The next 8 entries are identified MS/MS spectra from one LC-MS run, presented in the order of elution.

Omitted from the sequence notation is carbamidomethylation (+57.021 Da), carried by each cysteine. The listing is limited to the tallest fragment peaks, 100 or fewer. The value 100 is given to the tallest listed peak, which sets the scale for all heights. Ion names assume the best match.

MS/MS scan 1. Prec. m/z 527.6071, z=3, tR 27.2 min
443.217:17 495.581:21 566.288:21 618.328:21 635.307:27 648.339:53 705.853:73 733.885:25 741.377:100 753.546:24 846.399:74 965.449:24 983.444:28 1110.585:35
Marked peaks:
  635.307 y5+
  846.399 y7+
  983.444 y8+
  648.339 y11++
  705.853 y12++
  741.377 y13++
Rank 1: VADALKHPNWNMGK [highly likely]

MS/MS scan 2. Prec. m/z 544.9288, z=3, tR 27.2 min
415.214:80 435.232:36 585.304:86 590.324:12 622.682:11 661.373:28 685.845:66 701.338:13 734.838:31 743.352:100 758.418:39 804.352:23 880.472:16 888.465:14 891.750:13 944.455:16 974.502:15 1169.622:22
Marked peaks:
  415.214 y6++
  944.455 y7+
  585.304 y9++
  685.845 y11++
  743.352 y12++
  804.352 b7+
  734.838 b12-H2O++
Rank 1: FDSNPKDFRDTYK [highly likely]

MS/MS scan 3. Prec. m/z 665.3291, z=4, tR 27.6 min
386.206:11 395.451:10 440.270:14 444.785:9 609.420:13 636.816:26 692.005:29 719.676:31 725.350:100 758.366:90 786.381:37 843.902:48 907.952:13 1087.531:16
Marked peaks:
  636.816 y11++
  786.381 y14++
  843.902 y15++
  907.952 y16++
  725.350 y20+++
  758.366 y21+++
  386.206 b4+
  1087.531 b11+
Rank 1: TGNLVTSGNKDNNASSFTRPTSSFR [highly likely]

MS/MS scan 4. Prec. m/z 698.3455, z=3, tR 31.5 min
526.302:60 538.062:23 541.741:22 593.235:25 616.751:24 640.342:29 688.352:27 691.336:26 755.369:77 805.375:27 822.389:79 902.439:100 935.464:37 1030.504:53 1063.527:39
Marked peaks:
  526.302 y5+
  640.342 y6+
  755.369 y7+
  902.439 y8+
  1030.504 y9+
  691.336 b6+
  822.389 b7+
  935.464 b8+
  1063.527 b9+
Rank 1: KTPNSYMLQQFDNPANPK [highly likely]
Species: Arabidopsis thaliana

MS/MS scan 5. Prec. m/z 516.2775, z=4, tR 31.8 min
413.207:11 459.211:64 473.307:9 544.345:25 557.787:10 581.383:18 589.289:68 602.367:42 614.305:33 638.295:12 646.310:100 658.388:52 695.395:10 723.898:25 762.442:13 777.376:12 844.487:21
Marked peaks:
  473.307 y4+
  544.345 y5+
  658.388 y6+
  459.211 b8++
  589.289 b10++
  646.310 b11++
Rank 1: KPGM(+15.99)TRDDLFNINANIVK [highly likely]

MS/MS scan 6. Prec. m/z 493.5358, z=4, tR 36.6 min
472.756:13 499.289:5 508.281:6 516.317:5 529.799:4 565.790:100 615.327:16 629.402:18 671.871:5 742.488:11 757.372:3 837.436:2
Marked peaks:
  516.317 y4+
  629.402 y5+
  742.488 y6+
  472.756 b9++
  508.281 b10++
  565.790 b11++
  615.327 b12++
  671.871 b13++
  499.289 y4-NH3+
  757.372 b7-NH3+
Rank 1: RRAEGGFLGADVILQQLK [highly likely]

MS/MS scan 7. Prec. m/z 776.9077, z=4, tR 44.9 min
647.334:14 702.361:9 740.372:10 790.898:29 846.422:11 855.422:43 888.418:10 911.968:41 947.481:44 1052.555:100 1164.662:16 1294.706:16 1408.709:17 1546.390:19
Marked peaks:
  647.334 y12++
  1408.709 y13+
  740.372 y14++
  790.898 y15++
  855.422 y16++
  911.968 y17++
  947.481 y18++
  1052.555 y20++
  888.418 b9+
  846.422 y16-H2O++
Rank 1: NIDFAQAAGLPLAIETADEGLVRTEFSAGK [highly likely]

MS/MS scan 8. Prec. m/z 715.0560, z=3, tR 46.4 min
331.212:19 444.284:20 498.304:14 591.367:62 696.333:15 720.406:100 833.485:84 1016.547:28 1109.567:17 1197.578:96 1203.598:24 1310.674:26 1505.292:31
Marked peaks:
  331.212 y3+
  444.284 y4+
  591.367 y5+
  720.406 y6+
  833.485 y7+
  1197.578 b11+
  1310.674 b12+
Rank 1: LGVYTAKDYADILEFLVGR [highly likely]

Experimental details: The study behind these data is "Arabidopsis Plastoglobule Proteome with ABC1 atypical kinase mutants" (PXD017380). Species: Arabidopsis thaliana. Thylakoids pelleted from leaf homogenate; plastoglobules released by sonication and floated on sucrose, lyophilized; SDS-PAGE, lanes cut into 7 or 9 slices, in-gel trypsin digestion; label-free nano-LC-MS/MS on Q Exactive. The sample: strain: Col-0; time: 2.5 weeks growth; medium: soil, 16 hour photoperiod. Proteins were cut into peptides with trypsin. Data acquired on Q Exactive.